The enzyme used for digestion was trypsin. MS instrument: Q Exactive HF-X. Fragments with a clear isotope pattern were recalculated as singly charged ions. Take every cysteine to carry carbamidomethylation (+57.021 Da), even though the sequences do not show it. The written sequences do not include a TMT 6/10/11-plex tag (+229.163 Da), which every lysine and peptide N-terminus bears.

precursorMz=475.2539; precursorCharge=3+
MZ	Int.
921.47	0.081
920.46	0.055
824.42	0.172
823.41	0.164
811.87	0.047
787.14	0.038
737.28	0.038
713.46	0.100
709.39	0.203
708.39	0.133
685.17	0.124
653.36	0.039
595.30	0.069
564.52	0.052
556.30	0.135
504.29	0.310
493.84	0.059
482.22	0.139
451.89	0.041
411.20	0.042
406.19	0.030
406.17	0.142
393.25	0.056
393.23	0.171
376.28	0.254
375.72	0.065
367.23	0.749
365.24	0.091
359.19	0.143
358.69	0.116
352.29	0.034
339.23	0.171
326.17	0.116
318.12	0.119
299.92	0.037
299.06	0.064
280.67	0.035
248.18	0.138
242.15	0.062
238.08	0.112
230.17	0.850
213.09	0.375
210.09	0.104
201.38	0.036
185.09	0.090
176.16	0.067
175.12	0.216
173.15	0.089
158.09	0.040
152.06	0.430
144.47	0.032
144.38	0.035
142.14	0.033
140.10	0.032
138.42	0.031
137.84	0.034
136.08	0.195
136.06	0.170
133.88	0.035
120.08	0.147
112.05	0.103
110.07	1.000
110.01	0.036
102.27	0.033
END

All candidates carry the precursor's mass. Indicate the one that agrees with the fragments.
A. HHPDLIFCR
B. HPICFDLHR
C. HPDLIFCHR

HHPDLIFCR, option A.

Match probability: 0.99
Ions assigned:
110.07 → Imm-H
120.08 → Imm-F
158.09 → y1-NH3
175.12 → y1
230.17 → whole tag
318.12 → y2-NH3
326.17 → int(PDL)
339.23 → a1
358.69 → b4²⁺
367.23 → b1
482.22 → y3
504.29 → b2
595.30 → y4
708.39 → y5
823.41 → y6
824.42 → y6 isotope
920.46 → y7